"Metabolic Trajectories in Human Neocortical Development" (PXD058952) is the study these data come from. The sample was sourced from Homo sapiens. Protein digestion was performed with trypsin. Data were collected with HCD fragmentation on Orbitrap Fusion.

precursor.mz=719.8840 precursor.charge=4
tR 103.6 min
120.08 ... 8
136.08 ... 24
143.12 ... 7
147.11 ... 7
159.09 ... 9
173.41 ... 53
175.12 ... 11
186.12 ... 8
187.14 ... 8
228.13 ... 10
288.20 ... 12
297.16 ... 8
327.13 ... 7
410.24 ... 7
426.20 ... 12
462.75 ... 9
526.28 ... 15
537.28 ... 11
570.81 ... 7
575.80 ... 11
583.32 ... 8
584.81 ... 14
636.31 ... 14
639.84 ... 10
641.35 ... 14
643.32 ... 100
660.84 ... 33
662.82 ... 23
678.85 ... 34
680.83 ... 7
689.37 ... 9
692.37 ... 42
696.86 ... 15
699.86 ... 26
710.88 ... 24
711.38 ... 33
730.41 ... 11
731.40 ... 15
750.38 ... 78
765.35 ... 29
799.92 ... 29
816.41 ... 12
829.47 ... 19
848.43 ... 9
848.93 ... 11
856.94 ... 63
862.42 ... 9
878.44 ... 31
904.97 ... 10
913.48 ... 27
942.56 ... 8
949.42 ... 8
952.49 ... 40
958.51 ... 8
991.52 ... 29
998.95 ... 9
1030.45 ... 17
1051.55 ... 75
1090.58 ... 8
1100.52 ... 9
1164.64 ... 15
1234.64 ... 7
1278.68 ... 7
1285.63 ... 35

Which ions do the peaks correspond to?
175.12: y1 +R; 816.41: y6; 537.28: y8^2+ +EK; 1285.63: y10 +PD; 643.32: y10^2+; 699.86: y11^2+ +L; 750.38: y12^2+ +T; 799.92: y13^2+ +V; 856.94: y14^2+ +N; 913.48: y15^2+ +I; 297.16: b6^2+; 692.37: b7 +V; 952.49: b9 +PY; 1051.55: b10 +V; 526.28: b10^2+; 1164.64: b11 +I; 1278.68: b12 +N; 639.84: b12^2+; 689.37: b13^2+ +V; 848.43: y14-17^2+; 904.97: y15-17^2+; 143.12: a2; 228.13: int. IN; 136.08: Imm-Y; 848.93: y14-17^2+ isotope

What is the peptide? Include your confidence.
GIDIHGVPYVINVTLPDEKQNYVHR (prob. 99%)
Likely interfering peptide: RKDPELWGSVLLESNPYR, 3+, precursor 720.38. Ions: 636.31: y5; 765.35: y6; 878.44: y7; 991.52: y8; 1090.58: y9; 1234.64: y11